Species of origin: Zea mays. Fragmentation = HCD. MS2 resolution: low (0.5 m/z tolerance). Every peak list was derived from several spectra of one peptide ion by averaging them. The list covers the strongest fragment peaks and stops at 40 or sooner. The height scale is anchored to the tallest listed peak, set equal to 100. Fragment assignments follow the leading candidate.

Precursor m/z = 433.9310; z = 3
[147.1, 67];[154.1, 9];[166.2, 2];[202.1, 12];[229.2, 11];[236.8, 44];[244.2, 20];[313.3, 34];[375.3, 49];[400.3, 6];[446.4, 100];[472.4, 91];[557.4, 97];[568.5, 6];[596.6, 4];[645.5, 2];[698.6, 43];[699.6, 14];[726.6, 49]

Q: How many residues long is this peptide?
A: The peptide is 11 residues long.

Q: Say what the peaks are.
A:
y1 147.1
y2-H2O 244.2
y3 375.3
y4 446.4
b5-NH3 596.6
b6 726.6

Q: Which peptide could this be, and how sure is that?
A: FRPVLLQALDK, probability 0.99